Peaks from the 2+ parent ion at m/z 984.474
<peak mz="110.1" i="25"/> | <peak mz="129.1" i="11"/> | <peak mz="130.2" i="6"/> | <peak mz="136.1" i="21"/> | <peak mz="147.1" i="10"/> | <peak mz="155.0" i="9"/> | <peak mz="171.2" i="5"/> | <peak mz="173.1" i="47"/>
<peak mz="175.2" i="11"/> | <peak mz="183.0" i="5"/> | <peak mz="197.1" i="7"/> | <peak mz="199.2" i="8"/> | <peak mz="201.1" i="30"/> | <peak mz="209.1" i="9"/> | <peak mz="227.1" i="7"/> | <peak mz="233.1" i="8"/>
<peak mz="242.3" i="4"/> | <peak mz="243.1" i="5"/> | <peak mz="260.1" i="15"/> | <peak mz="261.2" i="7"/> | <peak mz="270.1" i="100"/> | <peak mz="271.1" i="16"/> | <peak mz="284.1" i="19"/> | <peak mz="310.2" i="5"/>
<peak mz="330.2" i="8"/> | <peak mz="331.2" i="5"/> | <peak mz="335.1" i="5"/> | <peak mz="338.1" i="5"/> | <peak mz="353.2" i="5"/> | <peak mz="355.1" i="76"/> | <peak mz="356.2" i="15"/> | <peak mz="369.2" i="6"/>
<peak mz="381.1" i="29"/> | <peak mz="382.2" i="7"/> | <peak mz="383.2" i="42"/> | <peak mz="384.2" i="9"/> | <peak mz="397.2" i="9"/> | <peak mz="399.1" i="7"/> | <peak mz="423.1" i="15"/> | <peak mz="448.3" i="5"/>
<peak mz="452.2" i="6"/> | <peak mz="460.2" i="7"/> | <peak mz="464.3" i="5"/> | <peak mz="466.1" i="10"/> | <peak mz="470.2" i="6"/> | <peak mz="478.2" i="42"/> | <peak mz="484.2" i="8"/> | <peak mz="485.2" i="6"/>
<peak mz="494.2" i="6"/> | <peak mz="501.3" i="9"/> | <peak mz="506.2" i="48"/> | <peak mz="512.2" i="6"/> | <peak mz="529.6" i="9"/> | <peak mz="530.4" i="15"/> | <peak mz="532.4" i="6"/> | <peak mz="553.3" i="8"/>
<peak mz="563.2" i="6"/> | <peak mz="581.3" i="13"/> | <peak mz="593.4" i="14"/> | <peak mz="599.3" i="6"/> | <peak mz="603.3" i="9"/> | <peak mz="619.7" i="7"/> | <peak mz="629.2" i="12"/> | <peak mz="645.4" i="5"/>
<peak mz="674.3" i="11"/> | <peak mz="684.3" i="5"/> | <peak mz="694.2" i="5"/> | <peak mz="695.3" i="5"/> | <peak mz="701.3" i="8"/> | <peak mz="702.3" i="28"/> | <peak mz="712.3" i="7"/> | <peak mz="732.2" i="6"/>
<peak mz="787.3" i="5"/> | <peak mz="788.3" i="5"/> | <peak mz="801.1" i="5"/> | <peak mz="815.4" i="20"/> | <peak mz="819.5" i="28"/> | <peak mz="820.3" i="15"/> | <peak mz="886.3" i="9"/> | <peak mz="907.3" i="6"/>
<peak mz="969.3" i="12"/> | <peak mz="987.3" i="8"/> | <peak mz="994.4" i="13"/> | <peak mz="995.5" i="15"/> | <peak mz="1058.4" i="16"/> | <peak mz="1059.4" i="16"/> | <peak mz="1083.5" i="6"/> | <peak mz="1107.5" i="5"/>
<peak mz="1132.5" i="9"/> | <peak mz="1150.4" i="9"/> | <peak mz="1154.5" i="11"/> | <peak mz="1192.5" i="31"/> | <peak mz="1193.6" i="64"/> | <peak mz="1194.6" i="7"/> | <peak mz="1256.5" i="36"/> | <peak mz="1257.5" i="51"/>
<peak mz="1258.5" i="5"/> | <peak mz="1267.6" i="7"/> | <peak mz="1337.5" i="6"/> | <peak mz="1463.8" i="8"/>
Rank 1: SIEPGDIPTPLM(ox)AEYYR
Confidence in the match: 99%
PTMs: oxidation on M12; Theoretical neutral mass: 1966.9346 Da; Intensity explained: 18%; Bonds covered: 9 of 16; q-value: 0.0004; Precursor neutral mass: 1966.933 Da; Residues whose order the peaks leave open: S1-I2, P4-D6, P8-T9, P10-M12, A13-E14
Interpreted peaks: 173.1 -> a2, 1256.5 -> y10, 201.1 -> b2, 136.1 -> Imm-Y, 1058.4 -> y8, 581.3 -> b6-H2O, 175.2 -> y1, 466.1 -> b5-H2O, 501.3 -> y3, 529.6 -> y8++, 330.2 -> b3, 701.3 -> y5, 712.3 -> b7, 399.1 -> a4, 1267.6 -> b12, 599.3 -> b6, 338.1 -> y2, 183.0 -> b2-H2O, 694.2 -> b7-H2O

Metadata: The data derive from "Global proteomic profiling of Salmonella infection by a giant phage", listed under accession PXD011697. Organism of origin: Salmonella phage SPN3US. Sample conditions: material: cells; medium: M9CA medium with glucose. The digest was prepared with trypsin. The measurements were made on Orbitrap Fusion Lumos. MS2 resolution: low (0.5 m/z tolerance).